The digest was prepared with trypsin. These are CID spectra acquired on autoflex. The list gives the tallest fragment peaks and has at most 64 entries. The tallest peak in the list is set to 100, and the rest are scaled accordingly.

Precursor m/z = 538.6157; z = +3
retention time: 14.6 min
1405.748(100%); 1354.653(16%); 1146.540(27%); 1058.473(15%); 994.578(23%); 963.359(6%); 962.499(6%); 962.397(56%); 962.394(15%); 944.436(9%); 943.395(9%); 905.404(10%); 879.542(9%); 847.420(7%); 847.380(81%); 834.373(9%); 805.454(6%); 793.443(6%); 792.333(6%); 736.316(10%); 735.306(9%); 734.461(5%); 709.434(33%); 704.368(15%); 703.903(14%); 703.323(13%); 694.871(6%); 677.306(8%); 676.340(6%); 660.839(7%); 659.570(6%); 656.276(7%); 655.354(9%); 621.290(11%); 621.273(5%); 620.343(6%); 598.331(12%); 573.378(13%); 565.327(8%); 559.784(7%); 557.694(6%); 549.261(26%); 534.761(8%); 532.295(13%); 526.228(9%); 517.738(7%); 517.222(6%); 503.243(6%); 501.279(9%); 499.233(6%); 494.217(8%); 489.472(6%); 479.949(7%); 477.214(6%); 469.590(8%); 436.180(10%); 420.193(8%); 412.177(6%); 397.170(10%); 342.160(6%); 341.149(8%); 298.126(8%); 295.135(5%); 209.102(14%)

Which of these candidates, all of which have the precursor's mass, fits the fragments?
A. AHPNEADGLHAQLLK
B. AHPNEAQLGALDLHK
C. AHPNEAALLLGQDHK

AHPNEADGLHAQLLK, choice A.

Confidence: 99%
Peak identities: 209.102 b2, 341.149 internal PNE, 420.193 b4, 621.290 b12 2+, 694.871 y13-NH3 2+, 709.434 y6, 735.306 b7, 792.333 b8, 879.542 y8, 905.404 b9, 994.578 y9, 1354.653 b13, 1405.748 y13